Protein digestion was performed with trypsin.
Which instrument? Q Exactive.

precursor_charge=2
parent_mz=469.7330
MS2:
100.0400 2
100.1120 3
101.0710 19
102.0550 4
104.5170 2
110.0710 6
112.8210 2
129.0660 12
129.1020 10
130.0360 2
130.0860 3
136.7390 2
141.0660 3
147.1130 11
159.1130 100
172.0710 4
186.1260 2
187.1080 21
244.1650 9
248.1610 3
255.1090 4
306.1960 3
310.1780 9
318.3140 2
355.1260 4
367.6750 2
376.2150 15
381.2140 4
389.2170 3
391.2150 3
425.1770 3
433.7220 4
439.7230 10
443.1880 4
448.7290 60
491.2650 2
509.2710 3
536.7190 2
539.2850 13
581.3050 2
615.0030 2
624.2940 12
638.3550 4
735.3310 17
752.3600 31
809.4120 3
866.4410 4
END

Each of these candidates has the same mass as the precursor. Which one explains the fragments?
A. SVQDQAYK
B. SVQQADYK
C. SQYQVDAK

A
Match counts for b and y ions: 7 for A, 5 for B and 1 for C.

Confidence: 99%
Fragment ions: {"immonium Q": 101.0710, "y1-H2O": 129.1020, "y1-NH3": 130.0860, "y1": 147.1130, "a2": 159.1130, "b2": 187.1080, "y2": 310.1780, "y6-H2O^2": 367.6750, "y3": 381.2140, "int. QDQA": 443.1880, "y4-H2O": 491.2650, "y4": 509.2710, "y5": 624.2940, "y6-NH3": 735.3310, "y6": 752.3600}